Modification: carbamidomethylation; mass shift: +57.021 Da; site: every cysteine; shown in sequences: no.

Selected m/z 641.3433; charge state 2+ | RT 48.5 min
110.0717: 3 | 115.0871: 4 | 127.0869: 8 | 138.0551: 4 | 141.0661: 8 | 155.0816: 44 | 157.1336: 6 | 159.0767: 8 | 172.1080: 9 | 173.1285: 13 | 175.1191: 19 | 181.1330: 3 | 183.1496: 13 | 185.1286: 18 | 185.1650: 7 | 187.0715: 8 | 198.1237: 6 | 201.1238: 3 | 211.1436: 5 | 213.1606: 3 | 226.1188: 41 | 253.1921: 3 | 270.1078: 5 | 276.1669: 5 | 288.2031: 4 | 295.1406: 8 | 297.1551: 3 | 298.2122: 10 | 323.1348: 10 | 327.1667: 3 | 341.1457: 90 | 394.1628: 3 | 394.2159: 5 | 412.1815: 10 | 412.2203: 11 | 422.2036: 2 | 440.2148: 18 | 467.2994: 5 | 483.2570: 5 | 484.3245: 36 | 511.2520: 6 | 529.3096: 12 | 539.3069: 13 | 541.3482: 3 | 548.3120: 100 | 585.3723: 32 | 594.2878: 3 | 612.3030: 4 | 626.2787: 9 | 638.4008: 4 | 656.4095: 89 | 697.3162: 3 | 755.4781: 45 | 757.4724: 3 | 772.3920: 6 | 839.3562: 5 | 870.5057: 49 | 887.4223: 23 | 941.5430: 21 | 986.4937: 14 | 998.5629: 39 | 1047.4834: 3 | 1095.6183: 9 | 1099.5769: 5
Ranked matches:
* ADPGADVATPVLR [confident, 99%]
Mods: none; Theoretical neutral mass: 1280.6725 Da; Precursor error: -0.3 ppm; Bonds covered: 10 of 12; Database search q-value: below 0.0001; Source protein: 3-deoxy-manno-octulosonate cytidylyltransferase (Pden_2299, A1B4E6); Protein's organism: Paracoccus denitrificans; Precursor neutral mass: 1280.672 Da; Residues whose order the peaks leave open: A1-D2, P10-V11
Annotated peaks:
127.0869,int. PG-CO
155.0816,int. PG
159.0767,a2+
175.1191,y1+
185.1650,int. VL-CO
187.0715,b2+
213.1606,int. VL
226.1188,int. PGA
270.1078,int. DPG
288.2031,y2+
323.1348,b4-H2O+
341.1457,b4+
412.1815,b5+
440.2148,int. PGADV
467.2994,y4-NH3+
484.3245,y4+
511.2520,int. PGADVA
539.3069,y11-H2O++
548.3120,y11++
585.3723,y5+
626.2787,b7+
638.4008,y6-H2O+
656.4095,y6+
697.3162,b8+
755.4781,y7+
870.5057,y8+
941.5430,y9+
998.5629,y10+
1095.6183,y11+

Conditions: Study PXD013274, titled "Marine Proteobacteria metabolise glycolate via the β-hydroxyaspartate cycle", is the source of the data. Taxonomy: Paracoccus denitrificans PD1222. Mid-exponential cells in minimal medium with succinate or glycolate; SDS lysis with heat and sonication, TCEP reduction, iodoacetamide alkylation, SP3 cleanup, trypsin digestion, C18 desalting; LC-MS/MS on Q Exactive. The sample: strain: PD1222; material: cells; time: mid-exponential phase; extract: SDS lysate, tryptic peptides (SP3). The digestion used trypsin. Which instrument? Q Exactive.